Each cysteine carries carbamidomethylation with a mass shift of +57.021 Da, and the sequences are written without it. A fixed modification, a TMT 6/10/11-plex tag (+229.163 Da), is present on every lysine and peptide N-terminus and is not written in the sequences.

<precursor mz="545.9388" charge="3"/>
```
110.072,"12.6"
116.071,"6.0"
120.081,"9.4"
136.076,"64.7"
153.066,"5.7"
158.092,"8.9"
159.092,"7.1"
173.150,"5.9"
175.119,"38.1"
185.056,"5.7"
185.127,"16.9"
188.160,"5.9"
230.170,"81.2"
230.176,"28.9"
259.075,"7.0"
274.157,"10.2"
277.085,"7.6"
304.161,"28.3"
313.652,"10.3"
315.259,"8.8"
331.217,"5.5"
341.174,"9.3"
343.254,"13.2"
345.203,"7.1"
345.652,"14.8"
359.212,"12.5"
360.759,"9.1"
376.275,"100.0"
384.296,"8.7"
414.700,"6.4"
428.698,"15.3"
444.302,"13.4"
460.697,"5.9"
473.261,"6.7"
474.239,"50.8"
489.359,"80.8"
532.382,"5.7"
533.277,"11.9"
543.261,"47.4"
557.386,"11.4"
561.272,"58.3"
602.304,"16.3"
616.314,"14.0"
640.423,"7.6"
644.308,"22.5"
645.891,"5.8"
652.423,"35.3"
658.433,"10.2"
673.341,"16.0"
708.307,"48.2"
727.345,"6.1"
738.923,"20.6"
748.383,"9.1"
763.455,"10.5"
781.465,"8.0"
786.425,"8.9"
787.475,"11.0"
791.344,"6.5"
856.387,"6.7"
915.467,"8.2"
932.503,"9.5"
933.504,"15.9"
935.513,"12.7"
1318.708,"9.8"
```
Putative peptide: EDSM[Oxidation]M[Oxidation]EYLK (99%)
Calculated monoisotopic mass: 1634.7937 Da
Mass error: +0.5 ppm
Explained intensity: 56%
Cleavages seen: 8 of 8
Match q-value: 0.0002
From protein: Radixin (RDX, P35241)
Measured neutral mass: 1634.795 Da
Stretches of unproven order: none
Peak annotations:
```
110.072,"12.6" none
116.071,"6.0" none
120.081,"9.4" none
136.076,"64.7" Imm-Y
153.066,"5.7" none
158.092,"8.9" none
159.092,"7.1" none
173.150,"5.9" none
175.119,"38.1" none
185.056,"5.7" none
185.127,"16.9" none
188.160,"5.9" none
230.170,"81.2" intact tag
230.176,"28.9" none
259.075,"7.0" int(M[Oxidation]E-H2O)
274.157,"10.2" none
277.085,"7.6" int(M[Oxidation]E)
304.161,"28.3" none
313.652,"10.3" none
315.259,"8.8" none
331.217,"5.5" a1
341.174,"9.3" none
343.254,"13.2" none
345.203,"7.1" none
345.652,"14.8" none
359.212,"12.5" b1
360.759,"9.1" none
376.275,"100.0" y1
384.296,"8.7" none
414.700,"6.4" none
428.698,"15.3" none
444.302,"13.4" none
460.697,"5.9" none
473.261,"6.7" none
474.239,"50.8" b2
489.359,"80.8" y2
532.382,"5.7" none
533.277,"11.9" a3
543.261,"47.4" b3-H2O
557.386,"11.4" none
561.272,"58.3" b3
602.304,"16.3" none
616.314,"14.0" none
640.423,"7.6" none
644.308,"22.5" b4-CH4SO
645.891,"5.8" none
652.423,"35.3" y3
658.433,"10.2" none
673.341,"16.0" none
708.307,"48.2" b4
727.345,"6.1" none
738.923,"20.6" none
748.383,"9.1" none
763.455,"10.5" y4-H2O
781.465,"8.0" y4
786.425,"8.9" none
787.475,"11.0" none
791.344,"6.5" b5-CH4SO
856.387,"6.7" none
915.467,"8.2" none
932.503,"9.5" none
933.504,"15.9" none
935.513,"12.7" none
1318.708,"9.8" none
```
Apparently also in the isolation window: LTLTEER [z=2] - y1 175.119, y2 304.161, b2 444.302, b3 557.386, b4 658.433, y6 748.383, b5 787.475

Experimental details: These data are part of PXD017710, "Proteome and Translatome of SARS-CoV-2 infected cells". The sample was sourced from Homo sapiens. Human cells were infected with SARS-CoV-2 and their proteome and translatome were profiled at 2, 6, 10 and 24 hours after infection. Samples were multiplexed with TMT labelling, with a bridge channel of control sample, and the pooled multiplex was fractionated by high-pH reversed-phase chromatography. Sample conditions: run type: fraction series; material: cells; fraction: 3. Enzyme used for proteolysis: trypsin. The spectra come from Q Exactive HF, and fragmentation was by HCD.